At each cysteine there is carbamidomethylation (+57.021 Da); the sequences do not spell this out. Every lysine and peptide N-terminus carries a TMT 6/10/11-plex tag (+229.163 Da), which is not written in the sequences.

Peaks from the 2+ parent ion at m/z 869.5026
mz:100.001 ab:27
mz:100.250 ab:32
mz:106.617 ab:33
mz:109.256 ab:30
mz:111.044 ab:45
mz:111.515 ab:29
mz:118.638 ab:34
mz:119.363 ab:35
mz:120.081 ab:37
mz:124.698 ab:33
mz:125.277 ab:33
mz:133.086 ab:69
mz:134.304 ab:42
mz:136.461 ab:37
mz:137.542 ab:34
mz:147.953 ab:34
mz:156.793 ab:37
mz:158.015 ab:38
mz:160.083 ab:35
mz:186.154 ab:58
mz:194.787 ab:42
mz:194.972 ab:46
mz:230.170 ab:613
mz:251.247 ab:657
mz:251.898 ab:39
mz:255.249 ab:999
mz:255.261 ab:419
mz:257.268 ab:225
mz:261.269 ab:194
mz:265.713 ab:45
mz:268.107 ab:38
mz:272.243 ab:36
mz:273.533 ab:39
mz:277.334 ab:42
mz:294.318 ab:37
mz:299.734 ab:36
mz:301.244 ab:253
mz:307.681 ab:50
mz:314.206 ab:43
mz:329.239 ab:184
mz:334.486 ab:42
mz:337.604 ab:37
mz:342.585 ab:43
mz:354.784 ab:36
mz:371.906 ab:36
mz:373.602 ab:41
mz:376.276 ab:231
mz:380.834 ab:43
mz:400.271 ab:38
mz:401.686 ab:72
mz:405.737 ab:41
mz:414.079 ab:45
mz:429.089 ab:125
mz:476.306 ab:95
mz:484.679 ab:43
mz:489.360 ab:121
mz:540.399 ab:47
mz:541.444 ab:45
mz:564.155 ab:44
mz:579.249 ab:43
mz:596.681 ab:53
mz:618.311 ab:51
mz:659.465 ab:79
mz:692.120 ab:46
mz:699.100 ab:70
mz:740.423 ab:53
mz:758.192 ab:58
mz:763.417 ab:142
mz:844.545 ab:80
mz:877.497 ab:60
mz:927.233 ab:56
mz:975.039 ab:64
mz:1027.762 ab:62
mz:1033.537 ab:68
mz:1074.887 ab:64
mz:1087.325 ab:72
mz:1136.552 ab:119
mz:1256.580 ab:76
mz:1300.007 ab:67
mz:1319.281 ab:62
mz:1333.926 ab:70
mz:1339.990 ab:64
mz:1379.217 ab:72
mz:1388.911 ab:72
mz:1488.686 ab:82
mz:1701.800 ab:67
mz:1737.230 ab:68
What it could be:
#1 VFASEMNAGILK (prob. 99%)
Elemental formula: C73[13C]8H134N16[15N]2O21S; Backbone bonds with an ion: 8 of 11; Protein match: Leucine--tRNA ligase, cytoplasmic (A0A3Q2D199); Residues: 802-813; Organism: Cyprinodon variegatus; Order not fixed by the main ion series: A3-E5, N7-A8
Fragment assignments:
ion	m/z
immonium F	120.081
cleaved tag	230.170
a_1	301.244
b_1	329.239
y_1	376.276
b_2	476.306
y_2	489.360
y_4	659.465
b_5	763.417
y_6	844.545
b_9	1136.552

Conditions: The sample was obtained from Cyprinodon variegatus. Recorded for this sample: run type: fraction series; material: liver; sex: male; TMT mix: 5 ethinyl estradiol 100 ng/L pools and 5 solvent control (DMSO) pools; time: 7 days exposure. The protease used was trypsin. Instrument | LTQ Orbitrap Elite.